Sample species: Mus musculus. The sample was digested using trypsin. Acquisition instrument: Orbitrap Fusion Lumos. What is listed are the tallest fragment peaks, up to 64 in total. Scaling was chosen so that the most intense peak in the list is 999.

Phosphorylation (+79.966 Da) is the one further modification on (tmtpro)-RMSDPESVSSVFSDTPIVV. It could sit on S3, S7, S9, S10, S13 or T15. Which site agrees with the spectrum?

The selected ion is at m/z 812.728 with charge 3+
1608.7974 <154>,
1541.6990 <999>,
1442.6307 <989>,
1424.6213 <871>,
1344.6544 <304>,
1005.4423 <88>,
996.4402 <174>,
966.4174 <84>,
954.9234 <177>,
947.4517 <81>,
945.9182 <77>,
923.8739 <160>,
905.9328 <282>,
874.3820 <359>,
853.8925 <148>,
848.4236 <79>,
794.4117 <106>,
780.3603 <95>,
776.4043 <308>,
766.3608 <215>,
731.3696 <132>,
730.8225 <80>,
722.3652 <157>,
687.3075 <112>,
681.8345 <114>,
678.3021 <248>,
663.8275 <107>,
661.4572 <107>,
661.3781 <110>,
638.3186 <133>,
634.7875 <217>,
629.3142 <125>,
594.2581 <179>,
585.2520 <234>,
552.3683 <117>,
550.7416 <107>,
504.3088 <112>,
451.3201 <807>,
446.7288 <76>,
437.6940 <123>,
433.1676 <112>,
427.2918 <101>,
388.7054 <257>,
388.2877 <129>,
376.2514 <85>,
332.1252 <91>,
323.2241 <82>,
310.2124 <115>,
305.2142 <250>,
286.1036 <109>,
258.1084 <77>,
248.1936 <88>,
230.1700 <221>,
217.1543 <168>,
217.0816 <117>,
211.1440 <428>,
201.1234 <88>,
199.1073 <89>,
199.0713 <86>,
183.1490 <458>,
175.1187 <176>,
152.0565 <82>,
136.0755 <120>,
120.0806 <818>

Modified at S3: (tmtpro)-RMS(ph)DPESVSSVFSDTPIVV. S3 fits b4^2 at 437.6940, b6^2 at 550.7416 and b4 at 874.3820; the alternative, S7, fails to. Fits S3, not S9: b4^2 at 437.6940, b7^2 at 594.2581 and b4 at 874.3820. Modification at S3 explains b4^2 at 437.6940, b7^2 at 594.2581 and b4 at 874.3820; modification at S10 does not.

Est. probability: 0.99
Fragment ions: 217.1543 -> y2 +VV; 427.2918 -> y4 +PI; 874.3820 -> b4; 437.6940 -> b4^2; 550.7416 -> b6^2 +PE; 594.2581 -> b7^2 +S; 687.3075 -> b9^2 +VS; 730.8225 -> b10^2 +S; 780.3603 -> b11^2 +V; 853.8925 -> b12^2 +F; 954.9234 -> b14^2 +SD; 1005.4423 -> b15^2 +T; 661.3781 -> b3-98; 776.4043 -> b4-98; 388.7054 -> b4-98^2; 585.2520 -> b7-18^2; 634.7875 -> b8-18^2; 638.3186 -> b9-98^2; 678.3021 -> b9-18^2; 1442.6307 -> b10-18; 681.8345 -> b10-98^2; 1541.6990 -> b11-18; 1608.7974 -> b12-98; 848.4236 -> b13-98^2; 905.9328 -> b14-98^2; 945.9182 -> b14-18^2; 996.4402 -> b15-18^2; 183.1490 -> PI-28 internal; 199.0713 -> ES-18 internal; 199.1073 -> TP internal; 211.1440 -> PI internal; 217.0816 -> ES internal; 310.2124 -> PIV internal; 120.0806 -> Imm-F; 305.2142 -> whole tag